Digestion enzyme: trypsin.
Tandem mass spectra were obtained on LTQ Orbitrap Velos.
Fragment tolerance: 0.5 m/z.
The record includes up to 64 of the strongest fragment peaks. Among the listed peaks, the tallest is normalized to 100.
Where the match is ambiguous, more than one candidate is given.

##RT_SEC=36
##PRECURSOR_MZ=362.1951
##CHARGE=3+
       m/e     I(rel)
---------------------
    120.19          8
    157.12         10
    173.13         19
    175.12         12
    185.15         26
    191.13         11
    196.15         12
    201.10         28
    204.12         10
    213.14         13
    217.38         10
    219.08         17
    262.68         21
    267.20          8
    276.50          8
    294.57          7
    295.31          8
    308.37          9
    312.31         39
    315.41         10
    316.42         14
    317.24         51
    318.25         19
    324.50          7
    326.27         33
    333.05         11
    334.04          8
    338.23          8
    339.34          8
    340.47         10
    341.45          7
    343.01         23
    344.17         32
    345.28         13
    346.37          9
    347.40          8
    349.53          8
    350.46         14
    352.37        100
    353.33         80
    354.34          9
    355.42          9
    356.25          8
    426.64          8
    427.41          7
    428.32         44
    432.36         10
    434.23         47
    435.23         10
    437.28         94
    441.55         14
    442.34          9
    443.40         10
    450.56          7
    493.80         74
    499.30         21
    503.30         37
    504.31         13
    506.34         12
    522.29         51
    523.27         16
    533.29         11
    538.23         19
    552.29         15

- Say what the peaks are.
  - 204.12: y2 +GK
- 333.05: y3 +E
- 434.23: y4 +T
- 533.29: y5 +V
- 267.20: y5²⁺
- 185.15: b2 +AL
- 552.29: b5 +HMV
- 326.27: b6²⁺ +V
- 157.12: a2

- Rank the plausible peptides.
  {"ALHMVVTEGK": "90%"}